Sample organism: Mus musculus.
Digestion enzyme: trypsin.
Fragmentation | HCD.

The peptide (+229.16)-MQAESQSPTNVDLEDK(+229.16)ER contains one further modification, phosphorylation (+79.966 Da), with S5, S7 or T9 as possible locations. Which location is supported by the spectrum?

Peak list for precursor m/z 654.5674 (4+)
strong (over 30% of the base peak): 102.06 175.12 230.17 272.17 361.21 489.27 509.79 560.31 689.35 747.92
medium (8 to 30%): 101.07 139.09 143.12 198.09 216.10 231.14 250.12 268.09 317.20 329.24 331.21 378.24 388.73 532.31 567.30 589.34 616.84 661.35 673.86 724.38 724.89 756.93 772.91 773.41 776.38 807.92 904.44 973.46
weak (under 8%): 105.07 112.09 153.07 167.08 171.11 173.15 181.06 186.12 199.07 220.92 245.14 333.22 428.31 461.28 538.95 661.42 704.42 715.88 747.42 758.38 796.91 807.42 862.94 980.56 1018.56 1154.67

The fragment evidence, b5 at 776.38 and b6 at 904.44, agrees with S7 but not with S5. Ion(s) y10 2+ at 724.38 and y11 2+ at 772.91: match for S7, no match for T9. The residue carrying it is S7: (+229.16)-MQAESQS(+79.97)PTNVDLEDK(+229.16)ER.

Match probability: 0.99
Peak labels: 101.07 -> immonium Q | 102.06 -> immonium E | 112.09 -> immonium R-NH3 | 175.12 -> y1 | 198.09 -> int SQ-H2O | 216.10 -> int SQ | 230.17 -> tag ion | 331.21 -> y3 2+ | 333.22 -> a1 | 361.21 -> b1 | 388.73 -> y4 2+ | 461.28 -> a2 | 489.27 -> b2 | 509.79 -> y6 2+ | 532.31 -> a3 | 560.31 -> b3 | 567.30 -> y7 2+ | 616.84 -> y8 2+ | 661.35 -> a4 | 661.42 -> y3 | 673.86 -> y9 2+ | 689.35 -> b4 | 715.88 -> y10-NH3 2+ | 724.38 -> y10 2+ | 724.89 -> y10 2+ iso1 | 758.38 -> b5-H2O | 772.91 -> y11 2+ | 776.38 -> b5 | 807.42 -> y12-H3PO4 2+ | 807.92 -> y12-H3PO4 2+ iso1 | 904.44 -> b6 | 973.46 -> b7-H3PO4